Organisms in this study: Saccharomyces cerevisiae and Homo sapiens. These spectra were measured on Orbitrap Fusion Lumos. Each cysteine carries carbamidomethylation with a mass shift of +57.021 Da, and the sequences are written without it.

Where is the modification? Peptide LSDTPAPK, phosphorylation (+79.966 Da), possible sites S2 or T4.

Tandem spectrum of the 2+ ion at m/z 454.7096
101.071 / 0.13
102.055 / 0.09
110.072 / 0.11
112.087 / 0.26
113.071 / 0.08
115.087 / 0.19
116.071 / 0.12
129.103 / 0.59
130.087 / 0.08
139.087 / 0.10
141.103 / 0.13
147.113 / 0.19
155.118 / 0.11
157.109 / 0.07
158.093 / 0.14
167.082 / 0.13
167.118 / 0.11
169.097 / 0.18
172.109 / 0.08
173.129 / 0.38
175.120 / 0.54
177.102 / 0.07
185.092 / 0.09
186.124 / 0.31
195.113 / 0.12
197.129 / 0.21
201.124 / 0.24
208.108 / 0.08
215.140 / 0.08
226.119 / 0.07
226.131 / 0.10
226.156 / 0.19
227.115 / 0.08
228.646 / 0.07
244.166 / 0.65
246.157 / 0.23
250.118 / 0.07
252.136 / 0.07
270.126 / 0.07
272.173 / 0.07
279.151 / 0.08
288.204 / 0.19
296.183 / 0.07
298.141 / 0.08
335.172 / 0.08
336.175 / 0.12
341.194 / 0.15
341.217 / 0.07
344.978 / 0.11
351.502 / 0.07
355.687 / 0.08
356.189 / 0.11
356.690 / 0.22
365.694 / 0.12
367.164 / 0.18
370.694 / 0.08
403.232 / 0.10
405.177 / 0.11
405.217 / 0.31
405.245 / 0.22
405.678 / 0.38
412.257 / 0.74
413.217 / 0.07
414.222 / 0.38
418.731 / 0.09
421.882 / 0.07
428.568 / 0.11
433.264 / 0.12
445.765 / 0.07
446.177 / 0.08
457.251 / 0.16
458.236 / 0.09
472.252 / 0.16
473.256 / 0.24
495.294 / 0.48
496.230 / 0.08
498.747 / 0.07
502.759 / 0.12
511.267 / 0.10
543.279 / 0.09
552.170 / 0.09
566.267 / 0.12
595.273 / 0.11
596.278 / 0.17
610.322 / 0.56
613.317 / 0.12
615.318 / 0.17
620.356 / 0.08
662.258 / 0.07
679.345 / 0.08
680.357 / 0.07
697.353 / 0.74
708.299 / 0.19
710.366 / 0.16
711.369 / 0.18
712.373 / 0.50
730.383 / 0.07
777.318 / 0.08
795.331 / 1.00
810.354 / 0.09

The site is T4: LSDT[Phospho]PAPK. Ion evidence (b2 at 201.124 and y6 at 708.299) fits T4, not S2.

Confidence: confident
Fragment annotation: y1-H2O (129.103), y1-NH3 (130.087), y1 (147.113), a2 (173.129), b2 (201.124), y2-H2O (226.156), y2 (244.166), b3-H2O (298.141), y4 (412.257), y5-H3PO4 (495.294), y6-H3PO4 (610.322), y7-H3PO4 (697.353), y6 (708.299), y7-H2O (777.318), y7 (795.331)